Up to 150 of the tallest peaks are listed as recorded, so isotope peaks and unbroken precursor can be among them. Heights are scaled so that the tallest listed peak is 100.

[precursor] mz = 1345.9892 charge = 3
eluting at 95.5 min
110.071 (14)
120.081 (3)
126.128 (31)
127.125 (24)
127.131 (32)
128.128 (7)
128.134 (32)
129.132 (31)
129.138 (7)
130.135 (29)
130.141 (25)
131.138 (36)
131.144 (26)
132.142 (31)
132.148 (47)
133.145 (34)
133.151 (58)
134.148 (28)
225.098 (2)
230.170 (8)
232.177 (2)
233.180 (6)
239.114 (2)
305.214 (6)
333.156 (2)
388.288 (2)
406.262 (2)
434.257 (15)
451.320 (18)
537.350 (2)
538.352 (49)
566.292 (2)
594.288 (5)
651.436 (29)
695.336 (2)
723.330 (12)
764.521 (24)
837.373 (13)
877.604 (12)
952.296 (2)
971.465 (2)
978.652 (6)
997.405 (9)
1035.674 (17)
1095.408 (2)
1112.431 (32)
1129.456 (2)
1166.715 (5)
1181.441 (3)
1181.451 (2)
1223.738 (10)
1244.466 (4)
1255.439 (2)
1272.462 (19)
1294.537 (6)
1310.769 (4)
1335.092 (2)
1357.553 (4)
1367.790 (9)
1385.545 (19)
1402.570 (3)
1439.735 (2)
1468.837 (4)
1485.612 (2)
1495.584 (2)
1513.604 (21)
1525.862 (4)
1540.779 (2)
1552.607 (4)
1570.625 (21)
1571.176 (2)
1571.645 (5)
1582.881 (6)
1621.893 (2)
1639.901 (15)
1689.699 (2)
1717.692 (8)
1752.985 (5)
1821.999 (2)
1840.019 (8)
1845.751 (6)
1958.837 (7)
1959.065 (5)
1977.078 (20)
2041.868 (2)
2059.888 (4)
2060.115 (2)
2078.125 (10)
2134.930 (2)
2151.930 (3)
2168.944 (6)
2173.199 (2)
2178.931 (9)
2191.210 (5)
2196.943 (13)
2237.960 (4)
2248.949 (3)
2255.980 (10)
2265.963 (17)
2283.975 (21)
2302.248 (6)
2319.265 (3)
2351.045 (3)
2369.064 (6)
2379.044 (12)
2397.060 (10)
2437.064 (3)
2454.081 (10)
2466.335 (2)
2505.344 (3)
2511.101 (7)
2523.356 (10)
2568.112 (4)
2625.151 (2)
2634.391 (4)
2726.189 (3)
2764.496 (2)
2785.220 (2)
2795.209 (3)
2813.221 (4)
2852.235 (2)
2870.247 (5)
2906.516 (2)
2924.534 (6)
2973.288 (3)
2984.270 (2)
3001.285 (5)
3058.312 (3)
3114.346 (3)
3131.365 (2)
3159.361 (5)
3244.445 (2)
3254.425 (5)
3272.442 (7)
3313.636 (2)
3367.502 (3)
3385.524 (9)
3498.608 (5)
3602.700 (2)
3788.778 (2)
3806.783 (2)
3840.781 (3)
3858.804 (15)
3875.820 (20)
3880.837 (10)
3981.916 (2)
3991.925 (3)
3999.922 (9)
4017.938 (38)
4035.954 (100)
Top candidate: [TMTpro]-EC[Carbamidomethyl]ENC[Carbamidomethyl]DC[Carbamidomethyl]LQGFQLTHSLGGGTGSGMGTLLISK[TMTpro] [99%]
Theoretical neutral mass: 4034.9455 Da | Precursor mass error: +0.1 ppm | Share of listed intensity explained: 89% | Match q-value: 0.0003 | From protein: Tubulin beta-3 chain (Tubb3, Q4QRB4) | Location: 123-154 | Organism: Rattus norvegicus | Order not fixed by the main ion series: none
Labelled peaks: precursor 4035.95, reporter ion 133.15, y(2) 538.35, reporter ion 132.15, reporter ion 131.14, reporter ion 133.15, reporter ion 128.13, b(6) 1112.43, reporter ion 127.13, reporter ion 132.14, reporter ion 129.13, reporter ion 126.13, y(3) 651.44, reporter ion 130.14, reporter ion 134.15, reporter ion 131.14, reporter ion 130.14, reporter ion 127.13, y(4) 764.52, b(9) 1513.60, b(10) 1570.63, b(16) 2283.98, y(18) 1977.08, b(8) 1385.55, b(7) 1272.46, y(1) 451.32, y(7) 1035.67, b(16)-18 2265.96, y(15) 1639.90, b(1) 434.26, immonium H 110.07, b(4) 837.37, b(15) 2196.94, b(17)-18 2379.04, b(3) 723.33, y(5) 877.60, y(19) 2078.13, b(17) 2397.06, y(23) 2523.36, a(16) 2255.98, y(9) 1223.74, b(18) 2454.08, y(11) 1367.79, b(15)-18 2178.93, b(29) 3385.52, b(5) 997.41, y(17) 1840.02, b(11) 1717.69, reporter ion 129.14, b(28) 3272.44, b(19) 2511.10, reporter ion 128.13, b(13) 1958.84, cleaved tag 305.21, y(26) 2924.53, y(21)-17 2302.25, y(14) 1582.88, b(12) 1845.75, a(17) 2369.06, a(15) 2168.94, y(6) 978.65, y(18)-18 1959.07, y(20) 2191.21, y(16) 1752.99, b(25) 3001.29, b(2) 594.29, b(28)-18 3254.43, y(8) 1166.72, b(27) 3159.36, b(30) 3498.61, b(24) 2870.25, b(20) 2568.11, y(13) 1525.86, y(10) 1310.77, b(14) 2059.89, a(7) 1244.47, y(24)-17 2634.39, y(12) 1468.84, a(8) 1357.55, b(23) 2813.22, b(10)-18 1552.61, y(21) 2319.27, b(23)-18 2795.21, b(29)-18 3367.50, b(26) 3058.31, b(22) 2726.19, y(23)-18 2505.34, a(25) 2973.29, immonium F 120.08, b(18)-17 2437.06, internal QGF 333.16, y(19)-18 2060.12, a(11) 1689.70, a(9) 1485.61, b(27)-18(2+) 1571.18, a(3) 695.34, internal HS 225.10, y(31) 3602.70, y(22) 2466.34, b(24)-18 2852.24, y(26)-18 2906.52, b(6)-17 1095.41, internal TH 239.11, b(9)-18 1495.58, a(1) 406.26, y(29) 3313.64, b(7)-17 1255.44, b(21)(2+) 1335.09, y(15)-18 1621.89, y(20)-18 2173.20, a(28) 3244.45, a(2) 566.29, a(23) 2785.22, y(17)-18 1822.00, b(25)-17 2984.27, b(14)-18 2041.87, y(25) 2764.50, a(27) 3131.37

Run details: Derived from Rattus norvegicus. Conditions of this sample: material: hippocampus; time: young adult (8 weeks old at start); tmt mix: ethanol gavage and water gavage rats; fraction: 4. The protein sample was treated with trypsin for digestion. Instrument | Q Exactive HF.